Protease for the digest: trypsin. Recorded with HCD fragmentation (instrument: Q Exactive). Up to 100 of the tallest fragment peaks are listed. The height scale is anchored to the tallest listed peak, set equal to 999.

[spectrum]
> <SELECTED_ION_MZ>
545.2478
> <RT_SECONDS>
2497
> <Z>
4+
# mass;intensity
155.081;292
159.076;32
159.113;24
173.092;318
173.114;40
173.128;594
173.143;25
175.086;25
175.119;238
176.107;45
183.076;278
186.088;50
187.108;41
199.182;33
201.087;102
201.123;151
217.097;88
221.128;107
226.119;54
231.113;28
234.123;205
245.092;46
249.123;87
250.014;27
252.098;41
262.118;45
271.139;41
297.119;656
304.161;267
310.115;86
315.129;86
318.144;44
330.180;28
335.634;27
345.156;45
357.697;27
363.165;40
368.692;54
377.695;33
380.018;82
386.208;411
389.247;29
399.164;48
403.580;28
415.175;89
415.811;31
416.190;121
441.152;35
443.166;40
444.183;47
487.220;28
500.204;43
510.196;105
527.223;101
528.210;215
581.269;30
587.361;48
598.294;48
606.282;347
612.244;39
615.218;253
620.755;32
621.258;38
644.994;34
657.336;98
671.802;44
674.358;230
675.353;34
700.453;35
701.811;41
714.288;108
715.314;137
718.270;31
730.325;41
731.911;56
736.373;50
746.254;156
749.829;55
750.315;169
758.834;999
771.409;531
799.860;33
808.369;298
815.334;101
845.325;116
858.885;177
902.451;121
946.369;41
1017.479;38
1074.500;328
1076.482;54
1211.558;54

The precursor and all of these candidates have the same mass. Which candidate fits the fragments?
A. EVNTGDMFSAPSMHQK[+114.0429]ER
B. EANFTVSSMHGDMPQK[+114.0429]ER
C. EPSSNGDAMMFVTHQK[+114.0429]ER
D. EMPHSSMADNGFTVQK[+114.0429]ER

B fits best. The b and y ion matches total 4 for A, 17 for B, 4 for C and 3 for D.

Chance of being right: 99%
Explained peaks: 175.12 y1+, 304.16 y2+, 674.36 y4+, 771.41 y5+, 386.21 y5++, 902.45 y6+, 1017.48 y7+, 1074.50 y8+, 1211.56 y9+, 606.28 y9++, 671.80 y10++, 715.31 y11++, 758.83 y12++, 808.37 y13++, 858.89 y14++, 201.09 b2+, 315.13 b3+, 657.34 y4-NH3+, 377.70 y5-NH3++, 749.83 y12-H2O++, 750.32 y12-NH3++, 799.86 y13-NH3++, 183.08 b2-H2O+, 297.12 b3-H2O+, 444.18 b4-H2O+, 173.09 a2+, 159.11 internal VS-CO, 173.13 internal TV-CO, 186.09 internal AN, 187.11 internal VS, 201.12 internal TV, 221.13 internal FT-CO, 226.12 internal PQ, 231.11 internal FT-H2O, 234.12 internal NF-CO, 249.12 internal FT, 262.12 internal NF, 310.12 internal HGD, 345.16 internal NFT-H2O, 363.17 internal NFT, 441.15 internal MHGD, 443.17 internal SSMH